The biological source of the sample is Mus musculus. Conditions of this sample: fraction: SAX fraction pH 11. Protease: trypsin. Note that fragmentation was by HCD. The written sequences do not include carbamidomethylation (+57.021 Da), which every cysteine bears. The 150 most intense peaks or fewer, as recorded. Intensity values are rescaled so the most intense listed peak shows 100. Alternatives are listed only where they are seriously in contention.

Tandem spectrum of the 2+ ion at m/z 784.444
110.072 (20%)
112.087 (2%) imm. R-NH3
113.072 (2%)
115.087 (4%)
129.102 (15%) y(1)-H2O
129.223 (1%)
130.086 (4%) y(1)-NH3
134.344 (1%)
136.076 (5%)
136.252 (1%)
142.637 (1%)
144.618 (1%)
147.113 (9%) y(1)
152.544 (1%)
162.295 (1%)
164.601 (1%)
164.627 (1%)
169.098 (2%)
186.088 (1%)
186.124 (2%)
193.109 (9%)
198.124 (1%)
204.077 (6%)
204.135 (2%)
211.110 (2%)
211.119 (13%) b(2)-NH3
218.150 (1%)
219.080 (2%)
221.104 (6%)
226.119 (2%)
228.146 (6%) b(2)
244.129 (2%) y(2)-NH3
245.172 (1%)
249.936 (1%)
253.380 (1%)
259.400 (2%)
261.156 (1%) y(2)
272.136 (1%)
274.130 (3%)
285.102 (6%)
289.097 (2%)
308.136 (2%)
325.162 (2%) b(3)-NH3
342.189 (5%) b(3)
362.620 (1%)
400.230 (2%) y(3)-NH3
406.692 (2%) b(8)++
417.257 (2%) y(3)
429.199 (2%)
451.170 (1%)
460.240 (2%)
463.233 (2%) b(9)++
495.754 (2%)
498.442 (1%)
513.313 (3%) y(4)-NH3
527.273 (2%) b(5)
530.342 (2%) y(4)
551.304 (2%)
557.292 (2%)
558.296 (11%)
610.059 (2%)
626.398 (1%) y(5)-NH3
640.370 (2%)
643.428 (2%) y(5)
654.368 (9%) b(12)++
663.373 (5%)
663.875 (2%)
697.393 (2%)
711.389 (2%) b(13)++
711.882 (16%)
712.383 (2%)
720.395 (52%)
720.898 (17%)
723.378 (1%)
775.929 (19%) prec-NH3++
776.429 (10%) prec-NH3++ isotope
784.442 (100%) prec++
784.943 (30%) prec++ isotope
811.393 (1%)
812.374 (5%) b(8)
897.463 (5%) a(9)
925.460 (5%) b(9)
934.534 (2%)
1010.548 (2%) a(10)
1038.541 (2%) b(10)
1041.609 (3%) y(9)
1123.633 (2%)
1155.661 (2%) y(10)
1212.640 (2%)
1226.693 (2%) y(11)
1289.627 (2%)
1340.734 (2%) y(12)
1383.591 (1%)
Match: ARNANNGNLLLRNK (99%)
Molecular formula: C64H114N26O20
Calculated mass: 1566.8703 Da
Bonds covered: 10 of 13
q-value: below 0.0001
Organism: Mus musculus